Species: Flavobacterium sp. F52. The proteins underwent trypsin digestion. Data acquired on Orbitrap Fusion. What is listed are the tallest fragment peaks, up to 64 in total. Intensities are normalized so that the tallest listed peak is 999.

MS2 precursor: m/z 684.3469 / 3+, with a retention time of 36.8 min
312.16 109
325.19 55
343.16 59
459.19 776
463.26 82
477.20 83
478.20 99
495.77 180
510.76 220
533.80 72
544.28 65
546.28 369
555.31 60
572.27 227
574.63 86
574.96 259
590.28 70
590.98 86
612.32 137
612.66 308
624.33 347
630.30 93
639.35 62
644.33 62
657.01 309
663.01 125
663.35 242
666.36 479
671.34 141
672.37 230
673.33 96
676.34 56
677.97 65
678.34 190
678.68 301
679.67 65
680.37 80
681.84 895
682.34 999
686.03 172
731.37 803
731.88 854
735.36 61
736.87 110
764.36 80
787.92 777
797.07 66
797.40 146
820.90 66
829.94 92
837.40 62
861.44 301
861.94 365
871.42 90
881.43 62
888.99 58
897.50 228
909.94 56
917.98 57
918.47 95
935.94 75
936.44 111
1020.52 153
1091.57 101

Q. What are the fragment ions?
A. 672.37 [y5], 1020.52 [y8 +PNH], 510.76 [y8++], 1091.57 [y9 +A], 546.28 [y9++], 624.33 [y11++ +GV], 681.84 [y12++ +D], 731.37 [y13++ +V], 787.92 [y14++ +L], 861.44 [y15++ +M[Oxidation]], 574.63 [y15+++], 917.98 [y16++ +L], 612.32 [y16+++], 477.20 [b4], 590.28 [b5 +L], 673.33 [y12-NH3++], 312.16 [b3-H2O], 459.19 [b4-H2O], 572.27 [b5-H2O], 671.34 [b6-H2O], 797.40 [b8-CH4SO], 663.01 [parent-CH4SO+++], 678.34 [parent-H2O+++], 678.68 [parent-NH3+++], 325.19 [internal-GVAP], 343.16 [internal-DGVA], 478.20 [internal-NHPE], 663.35 [parent-CH4SO+++ 13C], 682.34 [y12++ 13C], 731.88 [y13++ 13C], 861.94 [y15++ 13C]

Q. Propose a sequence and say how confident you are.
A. ESLM[Oxidation]LVDGVAPNHPELWK (firm)